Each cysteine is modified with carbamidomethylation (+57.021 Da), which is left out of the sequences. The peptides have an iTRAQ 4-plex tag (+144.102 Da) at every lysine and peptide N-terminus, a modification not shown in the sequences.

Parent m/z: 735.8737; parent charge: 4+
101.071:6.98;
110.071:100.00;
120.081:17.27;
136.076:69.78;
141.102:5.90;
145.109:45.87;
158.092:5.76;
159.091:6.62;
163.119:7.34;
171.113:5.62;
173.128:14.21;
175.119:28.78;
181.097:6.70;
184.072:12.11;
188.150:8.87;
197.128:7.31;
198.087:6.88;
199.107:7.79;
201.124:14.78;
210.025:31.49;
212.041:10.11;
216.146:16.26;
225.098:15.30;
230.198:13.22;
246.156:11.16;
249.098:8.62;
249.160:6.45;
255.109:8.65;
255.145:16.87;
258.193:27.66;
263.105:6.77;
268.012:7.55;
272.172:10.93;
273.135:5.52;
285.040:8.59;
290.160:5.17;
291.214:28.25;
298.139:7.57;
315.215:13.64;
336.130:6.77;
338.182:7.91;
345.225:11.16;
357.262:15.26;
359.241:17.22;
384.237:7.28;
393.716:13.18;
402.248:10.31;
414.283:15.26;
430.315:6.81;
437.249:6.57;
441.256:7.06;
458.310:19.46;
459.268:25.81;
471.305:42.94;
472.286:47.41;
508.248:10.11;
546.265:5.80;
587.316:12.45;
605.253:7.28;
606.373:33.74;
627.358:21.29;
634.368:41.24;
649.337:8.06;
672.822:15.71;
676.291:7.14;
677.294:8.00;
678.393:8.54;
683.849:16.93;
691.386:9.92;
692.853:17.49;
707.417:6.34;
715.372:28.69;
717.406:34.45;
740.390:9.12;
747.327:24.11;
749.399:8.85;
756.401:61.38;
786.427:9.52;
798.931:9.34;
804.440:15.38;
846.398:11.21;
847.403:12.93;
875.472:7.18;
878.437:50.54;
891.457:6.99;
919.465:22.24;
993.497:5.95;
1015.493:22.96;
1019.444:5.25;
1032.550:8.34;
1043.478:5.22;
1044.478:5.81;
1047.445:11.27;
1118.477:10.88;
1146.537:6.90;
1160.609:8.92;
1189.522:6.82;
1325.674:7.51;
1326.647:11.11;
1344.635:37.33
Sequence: AVSGPAEYLQHSIVPTMHYQDSLPR
Match confidence: 0.99
Next best: none in contention
Modified residues: only the fixed ones
Explained intensity: 56%
Bonds covered: 21 of 24
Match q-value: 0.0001
Measured neutral mass: 2939.466 Da
Cleavage: one end was not made by the enzyme
Matched peaks: 101.071 immonium Q, 110.071 immonium H, 136.076 immonium Y, 145.109 tag ion, 158.092 y1-NH3, 171.113 internal PT-CO, 173.128 internal SI-CO, 175.119 y1, 181.097 internal PT-H2O, 188.150 a1, 197.128 internal VP, 199.107 internal PT, 201.124 internal SI, 216.146 b1, 225.098 internal HS, 255.145 y2-NH3, 272.172 y2, 298.139 internal PAE, 315.215 b2, 338.182 internal HSI, 384.237 b3-H2O, 402.248 b3, 437.249 internal HSIV, 441.256 b4-H2O, 459.268 b4, 472.286 y4, 508.248 y8++, 587.316 y5, 627.358 b6, 649.337 b11++, 672.822 y11++, 683.849 b12-H2O++, 692.853 b12++, 715.372 y6, 740.390 b13-H2O++, 749.399 b13++, 756.401 b7, 798.931 b14++, 878.437 y7, 919.465 b8, 1015.493 y8, 1032.550 b9, 1146.537 y9, 1160.609 b10, 1344.635 y11

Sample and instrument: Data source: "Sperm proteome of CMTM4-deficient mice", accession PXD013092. Sample species: Mus musculus. Sample conditions: material: sperm; itraq mix: Cmtm4 knockout and wild type. Proteins were digested with trypsin. Spectra from Q Exactive.